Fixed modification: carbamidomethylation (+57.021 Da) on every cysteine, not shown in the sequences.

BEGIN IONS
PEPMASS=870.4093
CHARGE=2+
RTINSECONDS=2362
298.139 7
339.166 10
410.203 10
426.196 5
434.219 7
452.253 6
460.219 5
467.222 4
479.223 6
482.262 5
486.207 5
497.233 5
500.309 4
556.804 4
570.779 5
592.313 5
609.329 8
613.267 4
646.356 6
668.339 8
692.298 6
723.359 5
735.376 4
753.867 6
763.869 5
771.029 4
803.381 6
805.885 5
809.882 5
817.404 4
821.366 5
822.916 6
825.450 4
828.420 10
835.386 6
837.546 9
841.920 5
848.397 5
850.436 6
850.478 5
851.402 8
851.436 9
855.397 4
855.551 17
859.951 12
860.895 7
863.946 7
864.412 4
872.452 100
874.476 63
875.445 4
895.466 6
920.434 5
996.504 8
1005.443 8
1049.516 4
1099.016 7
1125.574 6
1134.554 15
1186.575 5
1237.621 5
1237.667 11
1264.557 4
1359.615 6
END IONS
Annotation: 452.253 is y_4, 735.376 is y_6 +PW, 426.196 is b_4, 692.298 is b_6 +EH, 1005.443 is b_9 +QAN, 1359.615 is b_12 +PWA
Candidates, best first:
1. (+26.02)-EGNVEHQANPWASFK	speculative, 30%
2. other	fair, 70%
Measured neutral mass: 1738.804 Da

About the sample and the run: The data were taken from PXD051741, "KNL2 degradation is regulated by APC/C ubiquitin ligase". Sampled organism(s): Arabidopsis thaliana. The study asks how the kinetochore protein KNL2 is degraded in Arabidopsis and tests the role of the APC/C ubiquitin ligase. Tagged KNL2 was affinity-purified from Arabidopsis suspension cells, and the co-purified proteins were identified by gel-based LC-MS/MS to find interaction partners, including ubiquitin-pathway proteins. Experimental condition: extract: IgG bead affinity purification, in-gel tryptic digest. Cleaved with trypsin. The spectra were recorded on maXis.